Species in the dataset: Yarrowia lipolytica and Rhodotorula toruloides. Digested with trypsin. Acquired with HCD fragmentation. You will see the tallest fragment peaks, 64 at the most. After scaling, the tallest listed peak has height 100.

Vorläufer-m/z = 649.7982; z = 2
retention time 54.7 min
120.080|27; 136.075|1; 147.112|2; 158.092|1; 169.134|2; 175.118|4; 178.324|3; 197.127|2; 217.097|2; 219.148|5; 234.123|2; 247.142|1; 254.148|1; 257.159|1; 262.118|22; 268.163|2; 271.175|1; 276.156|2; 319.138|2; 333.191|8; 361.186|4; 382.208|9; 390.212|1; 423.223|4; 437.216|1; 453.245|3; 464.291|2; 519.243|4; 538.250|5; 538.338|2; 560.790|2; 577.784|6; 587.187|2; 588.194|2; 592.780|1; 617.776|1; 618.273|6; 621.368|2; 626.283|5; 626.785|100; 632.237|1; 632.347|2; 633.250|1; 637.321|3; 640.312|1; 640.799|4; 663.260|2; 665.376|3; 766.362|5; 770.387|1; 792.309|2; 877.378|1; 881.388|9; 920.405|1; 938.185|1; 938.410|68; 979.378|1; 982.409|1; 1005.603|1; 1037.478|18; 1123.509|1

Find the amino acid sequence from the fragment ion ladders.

From precursor m/z 649.7982 and charge 2+, the neutral mass comes to 1297.582 Da.

y fragments, read from the C-terminus, starting with one water and one proton (19.018):
y1 147.112: +128.094 = K
y2 276.156: +129.044 = E
y3 423.223: +147.067 = F
y4 538.250: +115.027 = D
y5 637.321: +99.071 = V
y6 766.362: +129.041 = E
y7 881.388: +115.026 = D
y8 938.410: +57.022 = G
y9 1037.478: +99.068 = V
The last y ion falls 261.11 short of MH+, which corresponds to possibly F + N (order not shown)

In the b series, reading runs from the N-terminus and begins at a proton (1.007):
b? 262.118: +261.111 = possibly F + N (order not shown)
b? 361.186: +99.068 = V

Sequence with mass gaps: [261.111]VGDEVDFEK.

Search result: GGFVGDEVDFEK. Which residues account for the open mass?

261.111 Da is GGF, whose residues add up to 261.111.
The peptide's calculated mass is 1297.583 Da.

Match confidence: 0.99
Ions assigned:
* 120.080 = imm F
* 147.112 = y1
* 219.148 = internal-FV-CO
* 234.123 = a3
* 247.142 = internal-FV
* 262.118 = b3
* 276.156 = y2
* 333.191 = a4
* 361.186 = b4
* 423.223 = y3
* 519.243 = y9^2
* 538.250 = y4
* 592.780 = y10^2
* 637.321 = y5
* 640.799 = prec-H2O^2
* 766.362 = y6
* 881.388 = y7
* 920.405 = y8-H2O
* 938.410 = y8
* 1037.478 = y9